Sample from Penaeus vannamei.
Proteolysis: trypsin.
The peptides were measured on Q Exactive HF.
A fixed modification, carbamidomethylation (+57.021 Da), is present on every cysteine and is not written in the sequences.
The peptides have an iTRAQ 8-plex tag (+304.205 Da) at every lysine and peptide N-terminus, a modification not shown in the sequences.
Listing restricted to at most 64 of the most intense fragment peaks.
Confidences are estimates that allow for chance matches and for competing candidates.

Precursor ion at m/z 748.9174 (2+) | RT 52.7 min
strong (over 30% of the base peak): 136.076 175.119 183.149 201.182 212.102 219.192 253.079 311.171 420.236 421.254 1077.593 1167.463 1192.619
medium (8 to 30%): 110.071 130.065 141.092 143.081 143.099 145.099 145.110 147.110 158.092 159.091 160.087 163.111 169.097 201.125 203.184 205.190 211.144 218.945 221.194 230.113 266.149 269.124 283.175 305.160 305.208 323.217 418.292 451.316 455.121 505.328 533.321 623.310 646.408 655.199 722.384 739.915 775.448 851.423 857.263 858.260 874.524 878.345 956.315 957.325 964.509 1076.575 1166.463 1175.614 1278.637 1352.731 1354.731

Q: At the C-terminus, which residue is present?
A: Arginine, written R.

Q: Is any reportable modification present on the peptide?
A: The answer is no.

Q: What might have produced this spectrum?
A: DLLEVSDVFR
Estimated probability: 99%

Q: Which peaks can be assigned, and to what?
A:
y1: 175.119
y3: 421.254
y5: 623.310
y6: 722.384
y7: 851.423
y8: 964.509
y9: 1077.593
b1: 420.236
b2: 533.321
b3: 646.408
b4: 775.448
b5: 874.524
b7: 1076.575
y1-NH3: 158.092
y2-NH3: 305.160
a2: 505.328
parent-H2O²⁺: 739.915